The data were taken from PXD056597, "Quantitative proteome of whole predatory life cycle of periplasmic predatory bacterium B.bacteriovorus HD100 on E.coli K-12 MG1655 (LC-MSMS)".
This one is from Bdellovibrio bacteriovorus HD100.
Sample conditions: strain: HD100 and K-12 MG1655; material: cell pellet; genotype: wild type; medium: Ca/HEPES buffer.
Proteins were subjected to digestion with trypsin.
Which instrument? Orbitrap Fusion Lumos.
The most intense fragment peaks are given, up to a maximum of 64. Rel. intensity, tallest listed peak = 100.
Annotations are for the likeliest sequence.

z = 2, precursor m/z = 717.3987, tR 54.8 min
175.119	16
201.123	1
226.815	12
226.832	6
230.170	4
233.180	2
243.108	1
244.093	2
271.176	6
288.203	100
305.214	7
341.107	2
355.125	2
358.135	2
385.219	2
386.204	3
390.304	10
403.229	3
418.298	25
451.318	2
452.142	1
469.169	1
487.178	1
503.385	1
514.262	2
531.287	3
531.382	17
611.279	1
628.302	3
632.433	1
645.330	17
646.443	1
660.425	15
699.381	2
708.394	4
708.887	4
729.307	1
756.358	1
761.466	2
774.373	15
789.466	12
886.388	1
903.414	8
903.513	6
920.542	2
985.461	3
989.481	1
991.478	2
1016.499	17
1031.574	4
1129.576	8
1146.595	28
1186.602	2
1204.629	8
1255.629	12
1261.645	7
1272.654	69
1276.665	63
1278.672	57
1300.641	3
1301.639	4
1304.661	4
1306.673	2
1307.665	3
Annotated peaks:
y1 +R	175.119
y2 +L	288.203
y3 +D	403.229
y4 +Q	531.287
y5 +N	645.330
y6 +E	774.373
y7 +E	903.414
y8 +I	1016.499
b1 +[TMTpro]-L	418.298
b2 +I	531.382
b3 +E	660.425
b4 +E	789.466
b5 +N	903.513
b6 +Q	1031.574
b7 +D	1146.595
y2-NH3	271.176
y3-H2O	385.219
y3-NH3	386.204
y4-NH3	514.262
y5-NH3	628.302
y6-H2O	756.358
y7-NH3	886.388
b7-NH3	1129.576
a1	390.304
a2	503.385
a3	632.433
a4	761.466
precursor-H2O++	708.394
precursor-NH3++	708.887
internal-NQ	243.108
internal-EN	244.093
internal-NQD	358.135
internal-ENQD	487.178
intact tag	305.214
Match: [TMTpro]-LIEENQDLR (confidence 0.99)
Mods: a TMTpro tag on the N-terminus | Chemical formula: C55[13C]7H105N15[15N]2O21 | Calculated mass: 1432.7846 Da | Error: -1.3 ppm | Explained intensity: 55% | Cleavages seen: 8 of 8 | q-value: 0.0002 | Protein: Recombinase (Bd2271, Q6MKV6) | Order not fixed by the main ion series: none